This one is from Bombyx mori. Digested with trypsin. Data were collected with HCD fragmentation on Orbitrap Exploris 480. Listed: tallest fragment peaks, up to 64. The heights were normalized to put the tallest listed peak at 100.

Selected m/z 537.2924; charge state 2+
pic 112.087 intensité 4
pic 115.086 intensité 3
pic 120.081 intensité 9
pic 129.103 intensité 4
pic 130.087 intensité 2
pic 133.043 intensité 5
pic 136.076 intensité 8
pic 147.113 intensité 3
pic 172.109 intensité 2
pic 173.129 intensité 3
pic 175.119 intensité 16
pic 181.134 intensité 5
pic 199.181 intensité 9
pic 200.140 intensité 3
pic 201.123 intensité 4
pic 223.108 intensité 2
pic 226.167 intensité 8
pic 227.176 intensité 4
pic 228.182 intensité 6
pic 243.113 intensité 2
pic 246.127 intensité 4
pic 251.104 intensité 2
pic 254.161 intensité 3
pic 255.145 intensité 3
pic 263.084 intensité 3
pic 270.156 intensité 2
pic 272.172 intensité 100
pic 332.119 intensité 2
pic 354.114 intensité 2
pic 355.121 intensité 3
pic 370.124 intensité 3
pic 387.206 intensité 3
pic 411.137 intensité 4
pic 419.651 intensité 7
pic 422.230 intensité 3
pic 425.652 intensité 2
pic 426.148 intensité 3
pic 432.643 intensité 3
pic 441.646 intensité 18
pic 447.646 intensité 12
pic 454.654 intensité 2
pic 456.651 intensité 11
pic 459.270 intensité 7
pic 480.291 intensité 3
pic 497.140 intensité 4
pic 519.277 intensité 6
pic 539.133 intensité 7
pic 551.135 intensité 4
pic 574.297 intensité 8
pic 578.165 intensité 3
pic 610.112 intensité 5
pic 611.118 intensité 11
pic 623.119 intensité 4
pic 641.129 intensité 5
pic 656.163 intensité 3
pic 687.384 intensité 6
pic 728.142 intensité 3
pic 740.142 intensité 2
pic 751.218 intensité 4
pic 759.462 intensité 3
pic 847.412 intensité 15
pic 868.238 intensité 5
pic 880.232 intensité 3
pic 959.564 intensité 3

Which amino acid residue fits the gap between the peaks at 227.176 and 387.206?
Delta = 160.030; match: cysteine (C) with carbamidomethylation (residue mass 160.031).

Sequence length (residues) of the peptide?
Its length is 10 residues.

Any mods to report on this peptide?
Reportable modification: yes; carbamidomethylation on C3.

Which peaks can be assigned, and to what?
175.119 = y1 +R, 459.270 = y5, 574.297 = y6 +D, 687.384 = y7 +L, 847.412 = y8 +C[Carbamidomethyl], 227.176 = b2 +LL, 387.206 = b3 +C[Carbamidomethyl], 199.181 = a2, 112.087 = immonium R-NH3, 133.043 = immonium C(cam)

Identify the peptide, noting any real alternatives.
LLC[Carbamidomethyl]LDGGGIR
Conf.: confident, 99%

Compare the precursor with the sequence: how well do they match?
The m/z calculates to 537.2922, so the error is +0.3 ppm.

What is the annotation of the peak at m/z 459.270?
The identity of the m/z 459.270 peak is y5: the last 5 residues (GGGIR), charge 1+.

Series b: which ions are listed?
b2 and b3.

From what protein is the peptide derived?
phospholipase A2 (A0A8R1WNI2), residues 466 to 475.